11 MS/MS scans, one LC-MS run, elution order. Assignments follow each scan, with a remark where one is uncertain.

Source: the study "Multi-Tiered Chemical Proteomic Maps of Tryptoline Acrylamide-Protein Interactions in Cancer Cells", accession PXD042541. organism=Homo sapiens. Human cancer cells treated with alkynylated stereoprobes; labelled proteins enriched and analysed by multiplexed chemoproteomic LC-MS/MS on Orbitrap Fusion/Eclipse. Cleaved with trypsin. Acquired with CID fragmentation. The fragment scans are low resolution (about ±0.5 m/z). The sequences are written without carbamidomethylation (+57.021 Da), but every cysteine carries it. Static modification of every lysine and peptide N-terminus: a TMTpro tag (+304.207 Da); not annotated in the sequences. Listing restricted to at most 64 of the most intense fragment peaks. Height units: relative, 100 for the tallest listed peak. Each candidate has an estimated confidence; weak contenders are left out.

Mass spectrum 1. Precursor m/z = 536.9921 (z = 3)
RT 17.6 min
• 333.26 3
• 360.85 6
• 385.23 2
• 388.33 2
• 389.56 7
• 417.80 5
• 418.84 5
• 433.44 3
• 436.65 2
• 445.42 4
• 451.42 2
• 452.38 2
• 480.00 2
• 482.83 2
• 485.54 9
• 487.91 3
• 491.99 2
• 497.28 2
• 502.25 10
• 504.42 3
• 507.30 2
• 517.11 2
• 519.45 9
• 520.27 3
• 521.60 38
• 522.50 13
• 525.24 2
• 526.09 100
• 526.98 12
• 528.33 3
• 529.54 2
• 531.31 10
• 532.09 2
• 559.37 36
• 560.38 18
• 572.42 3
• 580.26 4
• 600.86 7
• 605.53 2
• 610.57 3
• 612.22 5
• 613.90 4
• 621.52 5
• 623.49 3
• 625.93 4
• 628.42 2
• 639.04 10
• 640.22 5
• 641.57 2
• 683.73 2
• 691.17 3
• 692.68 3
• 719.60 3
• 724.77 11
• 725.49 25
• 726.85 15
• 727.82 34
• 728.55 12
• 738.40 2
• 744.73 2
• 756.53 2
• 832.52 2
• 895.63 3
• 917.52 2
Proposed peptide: not identified

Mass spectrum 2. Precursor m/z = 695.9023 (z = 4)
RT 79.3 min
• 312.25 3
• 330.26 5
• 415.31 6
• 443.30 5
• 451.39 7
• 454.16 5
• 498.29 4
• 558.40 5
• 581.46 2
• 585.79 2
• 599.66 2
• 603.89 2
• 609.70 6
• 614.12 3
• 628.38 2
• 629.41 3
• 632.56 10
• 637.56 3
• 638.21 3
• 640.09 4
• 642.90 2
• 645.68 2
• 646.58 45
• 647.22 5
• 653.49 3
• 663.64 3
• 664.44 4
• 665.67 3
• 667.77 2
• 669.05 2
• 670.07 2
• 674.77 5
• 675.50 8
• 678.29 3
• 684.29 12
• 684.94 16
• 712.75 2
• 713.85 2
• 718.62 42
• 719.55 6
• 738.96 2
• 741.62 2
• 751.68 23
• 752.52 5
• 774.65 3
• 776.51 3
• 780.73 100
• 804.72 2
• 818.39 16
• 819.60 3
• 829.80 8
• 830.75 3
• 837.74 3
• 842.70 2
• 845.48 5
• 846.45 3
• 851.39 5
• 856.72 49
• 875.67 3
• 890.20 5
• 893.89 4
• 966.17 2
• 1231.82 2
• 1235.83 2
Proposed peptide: no reliable match

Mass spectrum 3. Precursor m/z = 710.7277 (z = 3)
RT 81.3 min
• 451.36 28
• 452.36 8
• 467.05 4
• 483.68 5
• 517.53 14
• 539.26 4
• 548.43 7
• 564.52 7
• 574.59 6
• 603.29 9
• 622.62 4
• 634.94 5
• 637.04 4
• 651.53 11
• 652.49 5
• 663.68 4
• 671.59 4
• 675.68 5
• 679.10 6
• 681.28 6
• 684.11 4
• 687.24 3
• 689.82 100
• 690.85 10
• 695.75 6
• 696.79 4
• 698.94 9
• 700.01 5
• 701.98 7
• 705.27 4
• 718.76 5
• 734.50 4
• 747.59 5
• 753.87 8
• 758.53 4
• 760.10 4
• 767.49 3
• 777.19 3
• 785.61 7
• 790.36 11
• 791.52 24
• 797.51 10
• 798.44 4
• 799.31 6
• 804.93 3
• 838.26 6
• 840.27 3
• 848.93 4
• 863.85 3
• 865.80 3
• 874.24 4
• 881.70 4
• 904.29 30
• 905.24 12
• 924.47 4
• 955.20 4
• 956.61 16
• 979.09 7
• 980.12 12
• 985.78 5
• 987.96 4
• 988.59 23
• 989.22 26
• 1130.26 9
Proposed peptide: none found

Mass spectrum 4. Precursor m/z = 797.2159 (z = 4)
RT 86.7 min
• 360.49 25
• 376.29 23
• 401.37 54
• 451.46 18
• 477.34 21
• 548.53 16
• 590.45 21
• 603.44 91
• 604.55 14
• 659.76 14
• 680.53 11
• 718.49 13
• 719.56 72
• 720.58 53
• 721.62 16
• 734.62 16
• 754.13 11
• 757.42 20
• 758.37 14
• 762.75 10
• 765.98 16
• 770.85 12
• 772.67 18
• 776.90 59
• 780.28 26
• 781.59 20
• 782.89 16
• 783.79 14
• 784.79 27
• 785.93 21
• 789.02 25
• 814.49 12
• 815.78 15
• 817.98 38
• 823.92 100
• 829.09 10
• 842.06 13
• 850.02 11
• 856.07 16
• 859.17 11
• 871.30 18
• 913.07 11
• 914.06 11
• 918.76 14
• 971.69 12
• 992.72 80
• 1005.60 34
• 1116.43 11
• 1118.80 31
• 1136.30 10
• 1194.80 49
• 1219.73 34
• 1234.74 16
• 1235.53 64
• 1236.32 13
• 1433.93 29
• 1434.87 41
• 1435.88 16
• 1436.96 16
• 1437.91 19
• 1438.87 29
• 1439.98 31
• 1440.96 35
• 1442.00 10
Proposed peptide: unknown

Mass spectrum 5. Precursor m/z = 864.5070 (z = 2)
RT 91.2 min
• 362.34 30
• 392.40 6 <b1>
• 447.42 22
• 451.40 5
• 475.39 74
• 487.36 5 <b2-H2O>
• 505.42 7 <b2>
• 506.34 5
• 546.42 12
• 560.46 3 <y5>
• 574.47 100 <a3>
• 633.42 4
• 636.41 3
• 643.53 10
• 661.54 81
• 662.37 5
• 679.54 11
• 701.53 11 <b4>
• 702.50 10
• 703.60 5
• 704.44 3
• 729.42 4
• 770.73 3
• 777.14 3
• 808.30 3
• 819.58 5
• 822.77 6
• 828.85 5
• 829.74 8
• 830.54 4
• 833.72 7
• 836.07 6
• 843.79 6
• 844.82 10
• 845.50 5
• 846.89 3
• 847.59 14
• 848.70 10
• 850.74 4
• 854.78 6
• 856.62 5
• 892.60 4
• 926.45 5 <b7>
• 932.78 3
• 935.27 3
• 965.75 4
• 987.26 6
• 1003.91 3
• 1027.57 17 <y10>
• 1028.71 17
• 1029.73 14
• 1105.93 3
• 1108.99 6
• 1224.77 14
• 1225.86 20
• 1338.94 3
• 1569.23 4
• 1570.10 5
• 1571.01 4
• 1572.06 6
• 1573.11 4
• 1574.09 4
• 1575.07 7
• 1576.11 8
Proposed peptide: SLPVPGALEQVASR
Probability correct: 30%
Also possible: none of these (70%)

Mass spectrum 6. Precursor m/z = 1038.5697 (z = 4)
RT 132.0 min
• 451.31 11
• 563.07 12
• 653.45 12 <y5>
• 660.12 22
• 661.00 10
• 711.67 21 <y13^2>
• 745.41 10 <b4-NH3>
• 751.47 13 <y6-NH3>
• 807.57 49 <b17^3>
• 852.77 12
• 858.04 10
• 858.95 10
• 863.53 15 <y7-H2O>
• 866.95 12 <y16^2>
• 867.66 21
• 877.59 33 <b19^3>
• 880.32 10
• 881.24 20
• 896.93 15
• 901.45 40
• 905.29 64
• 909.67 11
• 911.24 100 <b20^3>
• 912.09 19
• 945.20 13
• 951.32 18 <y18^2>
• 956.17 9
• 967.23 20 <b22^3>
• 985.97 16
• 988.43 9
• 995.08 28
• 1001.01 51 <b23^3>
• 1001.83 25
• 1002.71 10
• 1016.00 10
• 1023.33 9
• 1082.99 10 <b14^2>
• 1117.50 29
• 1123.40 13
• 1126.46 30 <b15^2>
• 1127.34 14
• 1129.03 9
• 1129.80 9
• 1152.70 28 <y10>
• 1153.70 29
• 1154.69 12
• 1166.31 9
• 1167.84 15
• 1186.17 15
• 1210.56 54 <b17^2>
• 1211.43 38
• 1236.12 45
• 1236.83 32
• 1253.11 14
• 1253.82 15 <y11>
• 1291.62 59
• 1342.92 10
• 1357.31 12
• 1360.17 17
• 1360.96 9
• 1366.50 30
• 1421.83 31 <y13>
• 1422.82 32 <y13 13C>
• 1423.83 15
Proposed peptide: ESQLAHIKDEPPPLSPAPLTPATPSSLDPFFSR
Probability correct: 75%
Also possible: none of these (25%)

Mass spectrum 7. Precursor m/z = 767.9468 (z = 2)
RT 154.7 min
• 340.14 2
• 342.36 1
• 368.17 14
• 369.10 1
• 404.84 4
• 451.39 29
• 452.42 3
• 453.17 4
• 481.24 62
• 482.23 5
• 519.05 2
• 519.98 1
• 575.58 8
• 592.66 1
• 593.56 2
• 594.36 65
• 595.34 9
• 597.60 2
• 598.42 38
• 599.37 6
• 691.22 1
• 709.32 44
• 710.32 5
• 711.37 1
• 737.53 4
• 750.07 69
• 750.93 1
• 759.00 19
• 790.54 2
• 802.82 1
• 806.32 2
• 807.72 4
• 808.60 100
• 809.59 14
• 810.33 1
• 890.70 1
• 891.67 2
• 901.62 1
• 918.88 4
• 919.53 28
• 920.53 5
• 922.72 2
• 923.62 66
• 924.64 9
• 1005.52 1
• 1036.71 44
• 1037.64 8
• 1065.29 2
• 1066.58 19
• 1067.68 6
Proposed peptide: no reliable match

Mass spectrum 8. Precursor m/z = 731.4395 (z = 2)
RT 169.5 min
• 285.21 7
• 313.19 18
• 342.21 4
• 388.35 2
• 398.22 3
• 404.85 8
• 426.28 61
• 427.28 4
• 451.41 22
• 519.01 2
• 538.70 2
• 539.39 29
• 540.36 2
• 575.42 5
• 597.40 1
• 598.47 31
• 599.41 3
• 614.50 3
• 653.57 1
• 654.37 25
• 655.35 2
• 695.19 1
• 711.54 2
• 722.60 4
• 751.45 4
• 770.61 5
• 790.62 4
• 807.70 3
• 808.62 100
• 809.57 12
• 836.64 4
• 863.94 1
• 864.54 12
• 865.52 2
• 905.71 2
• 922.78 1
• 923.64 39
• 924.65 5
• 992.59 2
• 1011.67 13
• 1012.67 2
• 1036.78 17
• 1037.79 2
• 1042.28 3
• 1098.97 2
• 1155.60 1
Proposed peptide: not identified

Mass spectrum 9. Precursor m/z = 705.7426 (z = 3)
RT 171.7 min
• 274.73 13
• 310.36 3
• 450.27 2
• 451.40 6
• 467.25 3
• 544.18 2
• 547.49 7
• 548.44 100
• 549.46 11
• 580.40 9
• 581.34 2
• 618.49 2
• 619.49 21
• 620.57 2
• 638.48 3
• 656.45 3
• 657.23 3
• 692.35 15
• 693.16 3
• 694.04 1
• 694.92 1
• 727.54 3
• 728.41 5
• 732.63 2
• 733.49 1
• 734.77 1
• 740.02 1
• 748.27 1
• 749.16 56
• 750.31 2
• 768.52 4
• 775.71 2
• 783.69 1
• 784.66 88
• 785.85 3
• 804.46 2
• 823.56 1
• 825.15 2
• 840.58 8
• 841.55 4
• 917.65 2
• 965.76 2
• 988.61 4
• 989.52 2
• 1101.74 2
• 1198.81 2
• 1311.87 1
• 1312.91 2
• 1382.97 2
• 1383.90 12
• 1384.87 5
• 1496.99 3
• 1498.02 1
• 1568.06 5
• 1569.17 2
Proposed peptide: unassigned

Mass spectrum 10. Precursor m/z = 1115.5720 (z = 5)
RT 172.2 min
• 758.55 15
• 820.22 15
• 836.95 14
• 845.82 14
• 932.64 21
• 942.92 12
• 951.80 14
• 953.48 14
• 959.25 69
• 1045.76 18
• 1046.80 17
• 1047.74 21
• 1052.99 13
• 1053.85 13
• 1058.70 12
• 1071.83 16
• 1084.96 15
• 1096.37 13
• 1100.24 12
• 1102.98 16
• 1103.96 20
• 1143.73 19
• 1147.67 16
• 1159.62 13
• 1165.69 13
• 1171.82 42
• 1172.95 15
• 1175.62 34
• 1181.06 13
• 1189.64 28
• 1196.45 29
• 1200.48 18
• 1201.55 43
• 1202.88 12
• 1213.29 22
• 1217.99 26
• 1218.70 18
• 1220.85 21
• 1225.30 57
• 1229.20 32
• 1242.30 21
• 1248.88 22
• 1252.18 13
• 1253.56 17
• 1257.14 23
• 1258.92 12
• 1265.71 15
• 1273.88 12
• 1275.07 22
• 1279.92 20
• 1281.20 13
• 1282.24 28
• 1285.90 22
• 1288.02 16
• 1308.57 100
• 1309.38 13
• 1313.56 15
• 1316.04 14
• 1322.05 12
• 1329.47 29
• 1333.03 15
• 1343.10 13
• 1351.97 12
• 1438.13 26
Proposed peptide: unknown

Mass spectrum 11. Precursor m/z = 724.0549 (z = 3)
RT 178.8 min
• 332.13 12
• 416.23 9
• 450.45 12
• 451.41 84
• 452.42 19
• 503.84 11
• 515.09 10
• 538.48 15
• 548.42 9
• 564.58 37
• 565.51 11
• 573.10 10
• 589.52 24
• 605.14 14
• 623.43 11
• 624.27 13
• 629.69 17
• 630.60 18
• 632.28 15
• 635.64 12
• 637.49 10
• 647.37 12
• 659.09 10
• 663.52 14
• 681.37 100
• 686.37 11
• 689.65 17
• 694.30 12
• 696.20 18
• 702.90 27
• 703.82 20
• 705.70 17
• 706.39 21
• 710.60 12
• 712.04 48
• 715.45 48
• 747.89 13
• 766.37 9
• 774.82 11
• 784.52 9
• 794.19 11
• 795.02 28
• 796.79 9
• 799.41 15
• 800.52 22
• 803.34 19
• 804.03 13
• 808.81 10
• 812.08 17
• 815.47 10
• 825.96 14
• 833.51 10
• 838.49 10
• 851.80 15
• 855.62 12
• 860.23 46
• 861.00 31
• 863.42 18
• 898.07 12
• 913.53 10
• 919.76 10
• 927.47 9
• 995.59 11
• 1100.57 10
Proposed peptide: unidentified